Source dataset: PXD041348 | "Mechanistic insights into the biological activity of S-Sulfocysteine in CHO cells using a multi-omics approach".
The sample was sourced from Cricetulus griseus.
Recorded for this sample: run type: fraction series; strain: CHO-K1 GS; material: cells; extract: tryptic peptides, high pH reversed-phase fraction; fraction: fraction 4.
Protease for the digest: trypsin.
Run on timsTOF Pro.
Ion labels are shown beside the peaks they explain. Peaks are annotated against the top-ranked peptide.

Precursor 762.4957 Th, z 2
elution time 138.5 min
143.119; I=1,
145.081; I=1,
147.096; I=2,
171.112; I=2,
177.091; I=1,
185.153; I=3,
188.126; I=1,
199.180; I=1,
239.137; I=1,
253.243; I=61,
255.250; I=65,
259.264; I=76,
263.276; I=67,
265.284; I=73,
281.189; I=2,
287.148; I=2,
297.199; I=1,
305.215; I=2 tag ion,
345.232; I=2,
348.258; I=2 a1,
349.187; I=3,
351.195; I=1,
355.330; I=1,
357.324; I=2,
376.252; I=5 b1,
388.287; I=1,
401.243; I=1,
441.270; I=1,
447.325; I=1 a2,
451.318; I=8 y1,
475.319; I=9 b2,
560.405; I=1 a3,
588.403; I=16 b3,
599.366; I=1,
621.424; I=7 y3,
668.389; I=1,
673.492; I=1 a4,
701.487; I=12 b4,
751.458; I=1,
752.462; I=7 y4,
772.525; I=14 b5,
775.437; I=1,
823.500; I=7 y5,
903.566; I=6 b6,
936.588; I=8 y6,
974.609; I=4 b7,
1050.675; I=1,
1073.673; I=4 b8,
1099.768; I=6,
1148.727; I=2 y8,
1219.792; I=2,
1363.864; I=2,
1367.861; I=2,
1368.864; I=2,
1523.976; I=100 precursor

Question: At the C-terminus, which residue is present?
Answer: Lysine, written K.

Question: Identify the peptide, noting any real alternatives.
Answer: [TMTpro]-AVLLAMAVK[TMTpro], probability 0.99